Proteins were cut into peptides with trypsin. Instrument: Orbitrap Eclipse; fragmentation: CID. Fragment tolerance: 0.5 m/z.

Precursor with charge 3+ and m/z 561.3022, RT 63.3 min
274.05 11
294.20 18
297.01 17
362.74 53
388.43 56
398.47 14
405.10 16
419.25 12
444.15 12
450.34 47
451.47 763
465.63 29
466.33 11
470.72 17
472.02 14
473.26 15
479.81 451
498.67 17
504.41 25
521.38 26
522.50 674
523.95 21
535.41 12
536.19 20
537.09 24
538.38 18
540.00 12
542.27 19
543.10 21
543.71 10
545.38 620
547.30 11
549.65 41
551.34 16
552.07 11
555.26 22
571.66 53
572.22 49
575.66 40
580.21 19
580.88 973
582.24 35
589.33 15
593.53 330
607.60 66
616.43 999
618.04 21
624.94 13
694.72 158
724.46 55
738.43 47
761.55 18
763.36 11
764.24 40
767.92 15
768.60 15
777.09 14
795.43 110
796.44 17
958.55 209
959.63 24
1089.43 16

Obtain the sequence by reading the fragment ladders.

Converting the precursor at m/z 561.3022 (3+) to neutral mass gives 1680.885 Da.

y ladder, starting at 19.018 for water plus a proton, read from the C-terminus:
y1 451.47: +432.45 = K(+304.21)
y2 522.50: +71.03 = A
y3 593.53: +71.03 = A
y4 724.46: +130.93 = M
From the last y ion to the whole peptide (MH+): 957.43 = a gap, not read here

b-ion ladder, read starting at the N-terminus, from a single proton (1.007):
b ion 738.43: +737.42 = a gap, not read here
b ion 795.43: +57.00 = G
b ion 958.55: +163.12 = Y

What the steps support is [737.42]GYMAAK[+304.2071]; they leave the rest open.

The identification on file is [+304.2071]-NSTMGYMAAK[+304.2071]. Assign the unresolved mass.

The gap of 737.42 is [+304.2071]-NSTM, calculated 737.370.
Total: 1680.882 Da calculated, 1680.885 Da from the precursor.

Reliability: 0.99
Peak assignments: 616.43 = b9²⁺, 580.88 = b8²⁺, 451.47 = y1, 522.50 = y2, 545.38 = b7²⁺, 479.81 = b6²⁺, 593.53 = y3, 958.55 = b6, 795.43 = b5, 724.46 = y4, 362.74 = y4²⁺, 738.43 = b4, 504.41 = y2-H2O, 959.63 = b6 13C, 796.44 = b5 13C